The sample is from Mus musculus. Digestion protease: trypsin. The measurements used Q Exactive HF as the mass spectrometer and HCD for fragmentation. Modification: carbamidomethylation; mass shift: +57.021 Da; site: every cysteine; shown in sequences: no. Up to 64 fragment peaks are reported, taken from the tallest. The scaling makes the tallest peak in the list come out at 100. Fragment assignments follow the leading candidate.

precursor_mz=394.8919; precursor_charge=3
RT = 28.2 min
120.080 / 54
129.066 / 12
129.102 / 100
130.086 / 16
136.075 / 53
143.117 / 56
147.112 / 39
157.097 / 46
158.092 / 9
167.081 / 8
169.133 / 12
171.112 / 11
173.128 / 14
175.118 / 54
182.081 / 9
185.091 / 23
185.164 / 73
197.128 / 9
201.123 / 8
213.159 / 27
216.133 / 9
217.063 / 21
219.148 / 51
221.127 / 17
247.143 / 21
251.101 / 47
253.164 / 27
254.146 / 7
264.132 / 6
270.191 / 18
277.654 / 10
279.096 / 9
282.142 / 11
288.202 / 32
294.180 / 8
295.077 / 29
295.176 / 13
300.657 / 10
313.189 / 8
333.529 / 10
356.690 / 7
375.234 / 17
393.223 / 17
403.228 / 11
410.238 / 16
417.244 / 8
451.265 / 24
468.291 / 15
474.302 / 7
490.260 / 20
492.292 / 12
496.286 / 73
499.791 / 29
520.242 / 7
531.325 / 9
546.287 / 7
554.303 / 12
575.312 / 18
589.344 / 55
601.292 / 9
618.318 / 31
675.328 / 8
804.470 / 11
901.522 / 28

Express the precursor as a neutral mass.
It comes to 1181.654 Da, via (m/z − 1.00728) × 3.

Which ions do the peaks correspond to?
175.118 y1 +R
393.223 y3 +FA
492.292 y4 +V
589.344 y5 +P
295.176 y5++
804.470 y7 +SK
901.522 y8 +P
451.265 y8++
499.791 y9++ +P
333.529 y9+++
185.091 b2 +PS
282.142 b3 +P
158.092 y1-NH3
167.081 b2-H2O
264.132 b3-H2O
157.097 a2
254.146 a3
410.238 PPSK internal
120.080 F immonium

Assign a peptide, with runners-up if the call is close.
PSPPSKPVFAR (99%)